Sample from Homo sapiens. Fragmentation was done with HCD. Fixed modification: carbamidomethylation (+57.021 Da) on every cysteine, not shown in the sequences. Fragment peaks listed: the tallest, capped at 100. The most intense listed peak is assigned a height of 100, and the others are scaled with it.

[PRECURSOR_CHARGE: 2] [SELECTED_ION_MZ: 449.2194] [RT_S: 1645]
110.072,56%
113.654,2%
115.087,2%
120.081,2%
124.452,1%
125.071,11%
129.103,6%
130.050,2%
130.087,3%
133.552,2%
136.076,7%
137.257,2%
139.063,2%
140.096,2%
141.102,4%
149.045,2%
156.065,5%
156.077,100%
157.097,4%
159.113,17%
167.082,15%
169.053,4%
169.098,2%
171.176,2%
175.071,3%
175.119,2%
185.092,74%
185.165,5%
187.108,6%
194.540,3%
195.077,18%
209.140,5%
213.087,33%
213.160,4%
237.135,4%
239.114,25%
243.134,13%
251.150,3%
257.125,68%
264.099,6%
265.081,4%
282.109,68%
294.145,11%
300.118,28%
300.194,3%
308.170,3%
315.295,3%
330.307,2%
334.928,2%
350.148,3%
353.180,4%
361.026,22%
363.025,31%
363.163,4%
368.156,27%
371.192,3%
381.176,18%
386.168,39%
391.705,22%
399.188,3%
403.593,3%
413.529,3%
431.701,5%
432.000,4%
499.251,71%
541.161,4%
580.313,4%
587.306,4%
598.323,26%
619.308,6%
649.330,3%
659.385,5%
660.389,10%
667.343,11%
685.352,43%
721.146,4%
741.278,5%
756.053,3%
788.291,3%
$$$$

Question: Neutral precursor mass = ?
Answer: By the relation M = (m/z − 1.00728) × 2, M is 896.424 Da.

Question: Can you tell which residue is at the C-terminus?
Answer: H = histidine.

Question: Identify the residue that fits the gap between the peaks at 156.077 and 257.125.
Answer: Spacing 101.048 -> threonine (T), residue mass 101.048.

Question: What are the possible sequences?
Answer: DPSVIETH
P(correct): 99%

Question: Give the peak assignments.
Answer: {"156.077": "y1", "185.092": "a2", "499.251": "y4", "257.125": "y2", "282.109": "b3-H2O", "110.072": "immonium H", "685.352": "y6", "386.168": "y3", "213.087": "b2", "300.118": "b3", "368.156": "y3-H2O", "598.323": "y5", "239.114": "y2-H2O", "391.705": "y7++", "381.176": "b4-H2O", "195.077": "b2-H2O", "159.113": "int(SV-CO)", "243.134": "int(IE)", "667.343": "y6-H2O", "187.108": "int(SV)", "185.165": "int(VI-CO)", "580.313": "y5-H2O", "213.160": "int(VI)", "300.194": "int(SVI)", "399.188": "b4", "371.192": "a4", "169.098": "int(SV-H2O)"}

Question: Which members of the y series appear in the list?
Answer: y1, y2, y3, y4, y5, y6 and y7.

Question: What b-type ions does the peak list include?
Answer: b2, b3 and b4.

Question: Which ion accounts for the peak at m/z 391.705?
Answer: m/z 391.705 is assigned as y7++, that is, the last 7 residues (PSVIETH), charge 2+.